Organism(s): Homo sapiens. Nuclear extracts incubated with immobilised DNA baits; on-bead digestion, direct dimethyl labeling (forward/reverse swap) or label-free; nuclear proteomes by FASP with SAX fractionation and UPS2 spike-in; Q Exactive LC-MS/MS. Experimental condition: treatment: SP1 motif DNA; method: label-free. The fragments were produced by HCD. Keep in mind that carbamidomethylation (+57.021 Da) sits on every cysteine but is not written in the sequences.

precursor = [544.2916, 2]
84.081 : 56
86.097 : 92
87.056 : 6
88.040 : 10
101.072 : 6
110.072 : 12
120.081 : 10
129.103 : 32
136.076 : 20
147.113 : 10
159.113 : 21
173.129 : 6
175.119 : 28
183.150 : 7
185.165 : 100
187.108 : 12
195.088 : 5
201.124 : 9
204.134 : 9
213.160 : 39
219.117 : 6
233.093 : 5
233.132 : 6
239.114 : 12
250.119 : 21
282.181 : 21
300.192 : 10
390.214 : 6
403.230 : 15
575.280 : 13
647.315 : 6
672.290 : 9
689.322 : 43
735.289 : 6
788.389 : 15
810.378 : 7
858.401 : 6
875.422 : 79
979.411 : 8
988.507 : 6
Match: VLSVNGDLDR [0.99]
Formula: C45H78N14O17; Matched intensity: 68%; Bonds covered: 7 of 9; Species: Homo sapiens; Order not shown by the fragments: G6-D7, L8-D9
Peak identities: 185.165: a2, 86.097: imm(L/I), 875.422: y8, 689.322: y6, 213.160: b2, 175.119: y1, 159.113: int. SV-CO, 282.181: b3-H2O, 788.389: y7, 403.230: y3, 575.280: y5, 187.108: int. SV, 88.040: imm(D), 300.192: b3, 201.124: int. LS, 672.290: y6-NH3, 988.507: y9, 173.129: int. LS-CO, 858.401: y8-NH3, 87.056: imm(N)